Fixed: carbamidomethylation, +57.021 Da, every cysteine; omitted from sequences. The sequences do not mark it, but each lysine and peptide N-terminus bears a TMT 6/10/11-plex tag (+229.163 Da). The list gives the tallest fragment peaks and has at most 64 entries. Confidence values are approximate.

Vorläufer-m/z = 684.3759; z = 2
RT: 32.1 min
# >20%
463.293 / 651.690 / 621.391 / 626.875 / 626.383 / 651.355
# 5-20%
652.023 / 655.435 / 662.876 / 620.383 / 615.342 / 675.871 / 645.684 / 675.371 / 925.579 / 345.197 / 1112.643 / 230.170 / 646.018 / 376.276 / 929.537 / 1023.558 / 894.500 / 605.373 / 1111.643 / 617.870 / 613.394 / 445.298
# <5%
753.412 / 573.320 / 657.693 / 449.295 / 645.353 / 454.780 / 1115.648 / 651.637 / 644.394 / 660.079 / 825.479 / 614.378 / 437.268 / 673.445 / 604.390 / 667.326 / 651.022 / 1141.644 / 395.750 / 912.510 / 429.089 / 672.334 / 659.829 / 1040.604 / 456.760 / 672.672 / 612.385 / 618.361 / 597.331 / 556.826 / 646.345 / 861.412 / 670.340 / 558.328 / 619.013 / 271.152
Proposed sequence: DNRPLS[+79.9663]K (98%)
Theoretical neutral mass: 1366.7376 Da | Mass error: -0.2 ppm | Matched intensity: 32% | From protein: Uncharacterized protein (PF3D7_1313500, Q8IEH8) | Organism: Plasmodium falciparum | Observed mass: 1366.737 Da
Ions assigned:
230.170 intact tag
345.197 b1
376.276 y1
445.298 y2-H3PO4
463.293 y6-H3PO4++
597.331 b3-H2O
615.342 b3
655.435 y4-H3PO4
675.371 precursor-H2O++
675.871 precursor-H2O++ isotope
753.412 y4
825.479 b5
894.500 b6-H3PO4
925.579 y6-H3PO4
1023.558 y6

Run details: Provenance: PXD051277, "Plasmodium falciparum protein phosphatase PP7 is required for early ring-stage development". The specimen is from Plasmodium falciparum 3D7. Experimental condition: strain: 3D7 DiCre PP7-HA:loxP; material: schizonts (saponin-lysed parasite pellet); medium: RPMI 1640 with Albumax II in human erythrocytes; extract: SMOAC phosphopeptide enrichment, basic reversed-phase fractionation; tmt channels: vehicle (DMSO) vs rapamycin-induced PP7 disruption, 5 each; fraction: fraction 4. Proteins were digested with trypsin. Measured on Orbitrap Eclipse (CID).